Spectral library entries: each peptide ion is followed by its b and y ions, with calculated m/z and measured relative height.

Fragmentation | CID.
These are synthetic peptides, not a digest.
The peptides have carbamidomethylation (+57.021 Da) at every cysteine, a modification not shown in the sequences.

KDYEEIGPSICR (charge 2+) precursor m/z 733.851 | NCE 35
244.129/4 (b2)
335.150/4 (y2)
345.174/1 (y6++)
401.716/1 (y7++)
407.193/4 (b3)
418.195/1 (b7++)
448.234/2 (y3)
466.237/1 (y8++)
510.238/1 (b9++)
535.266/3 (y4)
536.235/5 (b4)
612.290/2 (y10++)
632.318/35 (y5)
665.278/9 (b5)
689.340/100 (y6)
778.362/29 (b6)
802.424/38 (y7)
835.383/11 (b7)
931.467/25 (y8)
932.436/7 (b8)
1019.468/1 (b9)
1060.509/14 (y9)
1132.552/4 (b10)
1223.573/22 (y10)
1292.583/4 (b11)
1338.599/25 (y11)

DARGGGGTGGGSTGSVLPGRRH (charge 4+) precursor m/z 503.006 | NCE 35
156.077/1 (y1)
156.765/1 (y3+++)
172.090/1 (b3++)
187.071/1 (b2)
229.111/1 (b5++)
245.817/1 (y6+++)
263.154/1 (y4++)
278.840/1 (y7+++)
286.133/1 (b7++)
307.851/1 (y8+++)
311.680/1 (y5++)
312.178/1 (y2)
336.657/2 (b8++)
343.172/1 (b3)
360.540/2 (y10+++)
365.167/2 (b9++)
368.222/1 (y6++)
389.551/2 (y11+++)
393.678/1 (b10++)
400.194/1 (b4)
408.558/1 (y12+++)
417.756/2 (y7++)
422.189/3 (b11++)
427.565/2 (y13+++)
446.573/8 (y14+++)
457.215/2 (b5)
461.272/4 (y8++)
465.705/5 (b12++)
468.279/2 (y3)
480.255/4 (y15+++)
489.783/100 (y9++)
499.262/1 (y16+++)
514.237/1 (b6)
516.229/3 (b13++)
518.269/1 (y17+++)
525.300/1 (y4)
537.277/1 (y18+++)
540.307/17 (y10++)
544.739/1 (b14++)
556.284/1 (y19+++)
571.258/2 (b7)
583.823/8 (y11++)
588.255/1 (b15++)
608.318/1 (y20+++)
612.334/9 (y12++)
618.649/1 (b21+++)
631.997/2 (y21+++)
640.845/13 (y13++)
669.355/6 (y14++)
672.306/4 (b8)
694.332/1 (b17++)
719.879/1 (y15++)
729.327/2 (b9)
735.437/1 (y6)
748.390/1 (y16++)
771.369/1 (b19++)
776.901/1 (y17++)
786.349/1 (b10)
805.411/1 (y18++)
834.506/1 (y7)
843.370/1 (b11)
849.419/1 (b20++)
921.538/1 (y8)
927.470/1 (b21++)
930.402/1 (b12)
947.491/1 (y21++)
1031.450/1 (b13)
1166.639/1 (y11)
1280.682/1 (y13)

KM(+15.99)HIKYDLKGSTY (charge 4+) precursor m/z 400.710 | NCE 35
176.098/1 (b4+++)
182.081/13 (y1)
207.102/1 (b3++)
273.151/1 (b6+++)
276.138/1 (b2)
278.142/1 (y5++)
283.129/1 (y2)
311.493/1 (b7+++)
327.691/1 (b5++)
334.684/2 (y6++)
349.188/1 (b8+++)
370.161/1 (y3)
391.886/14 (b9+++)
392.198/14 (y7++)
409.223/1 (b6++)
413.197/1 (b3)
427.182/1 (y4)
439.904/3 (b11+++)
442.235/1 (y11+++)
466.737/5 (b7++)
473.587/100 (b12+++)
473.729/100 (y8++)
491.247/1 (y12+++)
523.279/2 (b8++)
526.281/1 (b4)
537.777/1 (y9++)
555.277/1 (y5)
587.326/1 (b9++)
594.319/1 (y10++)
615.837/1 (b10++)
654.376/1 (b5)
659.353/1 (b11++)
662.848/1 (y11++)
668.361/1 (y6)
736.366/1 (y12++)
1045.550/1 (b8)

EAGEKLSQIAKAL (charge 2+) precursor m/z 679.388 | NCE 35
201.087/1 (b2)
203.139/2 (y2)
258.108/1 (b3)
322.211/1 (y6++)
331.234/17 (y3)
358.185/1 (b7++)
387.151/3 (b4)
402.271/16 (y4)
422.214/1 (b8++)
422.269/1 (y8++)
478.756/4 (b9++)
486.316/2 (y9++)
514.275/5 (b10++)
515.246/10 (b5)
515.355/10 (y5)
550.837/3 (y10++)
578.322/13 (b11++)
579.348/11 (y11++)
613.841/100 (b12++)
614.867/16 (y12++)
628.330/12 (b6)
643.414/5 (y6)
715.362/5 (b7)
730.446/14 (y7)
843.421/24 (b8)
843.530/24 (y8)
956.505/33 (b9)
971.625/9 (y9)
1027.542/72 (b10)
1100.667/1 (y10)
1155.637/7 (b11)
1157.689/2 (y11)
1226.674/1 (b12)

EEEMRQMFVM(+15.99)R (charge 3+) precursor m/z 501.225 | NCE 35
161.581/1 (y2++)
175.119/3 (y1)
211.115/5 (y3++)
259.092/2 (b2)
284.649/21 (y4++)
322.154/15 (y2)
350.169/6 (y5++)
388.135/1 (b3)
402.171/1 (b6++)
414.199/5 (y6++)
421.223/84 (y3)
467.691/3 (b7++)
492.249/74 (y7++)
519.176/1 (b4)
541.226/2 (b8++)
557.770/29 (y8++)
568.291/100 (y4)
590.760/1 (b9++)
622.291/26 (y9++)
664.278/1 (b10++)
675.277/2 (b5)
686.812/1 (y10++)
699.332/18 (y5)
803.335/1 (b6)
827.390/3 (y6)
934.376/1 (b7)
1081.444/1 (b8)

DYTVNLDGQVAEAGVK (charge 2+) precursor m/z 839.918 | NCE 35
246.181/1 (y2)
279.098/3 (b2)
303.203/7 (y3)
374.240/13 (y4)
380.145/11 (b3)
401.227/1 (y8++)
479.214/8 (b4)
487.251/1 (y10++)
503.282/21 (y5)
574.320/38 (y6)
593.257/9 (b5)
600.815/5 (y12++)
650.349/9 (y13++)
673.388/20 (y7)
700.873/39 (y14++)
706.341/34 (b6)
782.404/4 (y15++)
801.446/10 (y8)
821.368/20 (b7)
858.468/45 (y9)
878.389/2 (b8)
973.495/96 (y10)
1006.448/10 (b9)
1086.579/37 (y11)
1105.516/20 (b10)
1176.553/14 (b11)
1200.622/100 (y12)
1299.690/13 (y13)
1305.596/12 (b12)
1376.633/9 (b13)
1400.738/3 (y14)
1433.654/3 (b14)
1532.723/12 (b15)

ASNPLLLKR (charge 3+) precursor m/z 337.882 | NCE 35
159.076/11 (b2)
175.119/1 (y1)
208.653/1 (y3++)
265.195/1 (y4++)
273.119/1 (b3)
303.214/1 (y2)
321.737/1 (y5++)
370.172/21 (b4)
370.263/21 (y6++)
416.298/1 (y3)
427.285/100 (y7++)
470.801/33 (y8++)
483.256/1 (b5)
529.382/1 (y4)
596.340/1 (b6)
642.466/1 (y5)
739.519/1 (y6)

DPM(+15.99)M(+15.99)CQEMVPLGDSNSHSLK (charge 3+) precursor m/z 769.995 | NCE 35
260.197/1 (y2)
286.164/1 (y5++)
343.185/1 (y6++)
347.229/2 (y3)
360.122/1 (b3)
386.701/3 (y7++)
444.215/1 (y8++)
472.725/3 (y9++)
484.288/2 (y4)
507.158/2 (b4)
529.267/5 (y10++)
571.320/3 (y5)
577.794/77 (y11++)
627.328/10 (y12++)
667.188/4 (b5)
685.363/7 (y6)
692.848/3 (y13++)
757.369/11 (y14++)
772.395/1 (y7)
795.247/4 (b6)
821.399/4 (y15++)
887.422/6 (y8)
901.414/10 (y16++)
924.290/19 (b7)
944.443/23 (y9)
974.932/16 (y17++)
981.378/4 (b17++)
1048.449/14 (y18++)
1055.330/19 (b8)
1057.527/8 (y10)
1081.437/4 (b19++)
1096.976/1 (y19++)
1154.399/100 (b9)
1154.580/100 (y11)
1251.451/1 (b10)
1253.648/2 (y12)
1364.535/2 (b11)
1384.689/1 (y13)
1421.557/1 (b12)
1513.732/1 (y14)
1536.584/1 (b13)

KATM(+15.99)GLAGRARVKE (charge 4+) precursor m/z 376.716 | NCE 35
148.060/6 (y1)
151.097/1 (b3++)
188.116/1 (y3++)
200.139/3 (b2)
201.459/1 (y5+++)
224.615/1 (b4++)
253.126/1 (b5++)
266.166/7 (y4++)
276.155/3 (y2)
296.179/7 (y8+++)
301.187/4 (b3)
309.668/2 (b6++)
333.873/6 (y9+++)
345.186/8 (b7++)
352.881/9 (y10+++)
377.213/1 (b11+++)
379.735/1 (y6++)
401.892/6 (y11+++)
408.246/10 (y7++)
410.236/3 (b12+++)
435.575/23 (y12+++)
443.764/100 (y8++)
448.222/8 (b4)
451.747/10 (b9++)
459.254/95 (y13+++)
487.266/2 (b10++)
500.307/10 (y9++)
505.244/7 (b5)
528.817/27 (y10++)
531.325/1 (y4)
565.317/1 (b11++)
602.335/18 (y11++)
602.362/18 (y5)
614.851/2 (b12++)
618.328/1 (b6)
652.859/1 (y12++)
689.365/1 (b7)
758.463/1 (y6)

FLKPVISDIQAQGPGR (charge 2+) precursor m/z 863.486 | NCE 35
261.160/1 (b2)
329.193/2 (y3)
386.215/6 (y4)
389.255/4 (b3)
471.244/2 (y9++)
486.307/1 (b4)
507.305/14 (b9++)
514.273/6 (y5)
571.302/2 (y11++)
571.334/2 (b10++)
585.310/10 (y6)
585.376/10 (b5)
620.836/5 (y12++)
669.362/6 (y13++)
698.460/12 (b6)
699.393/5 (b13++)
713.369/8 (y7)
733.410/43 (y14++)
747.919/5 (b14++)
776.430/4 (b15++)
785.492/9 (b7)
789.952/7 (y15++)
826.453/18 (y8)
900.519/5 (b8)
941.480/10 (y9)
1013.603/5 (b9)
1028.512/26 (y10)
1141.596/15 (y11)
1141.662/15 (b10)
1212.699/5 (b11)
1240.664/5 (y12)
1337.717/100 (y13)
1340.757/7 (b12)
1397.779/2 (b13)
1465.812/3 (y14)
1551.853/3 (b15)
1578.896/3 (y15)

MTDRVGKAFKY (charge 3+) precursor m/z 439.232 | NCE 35
182.081/8 (y1)
229.126/1 (y3++)
233.095/3 (b2)
252.615/1 (b4++)
264.644/1 (y4++)
302.150/1 (b5++)
310.176/2 (y2)
328.692/2 (y5++)
348.122/4 (b3)
357.203/2 (y6++)
394.708/7 (b7++)
406.737/1 (y7++)
430.226/4 (b8++)
457.245/2 (y3)
484.787/27 (y8++)
503.761/3 (b9++)
504.223/2 (b4)
528.282/9 (y4)
542.301/24 (y9++)
567.808/51 (b10++)
592.825/100 (y10++)
603.292/2 (b5)
656.377/1 (y5)
660.313/2 (b6)
713.398/1 (y6)
788.408/1 (b7)
812.466/1 (y7)
859.445/1 (b8)
968.568/1 (y8)
1006.514/1 (b9)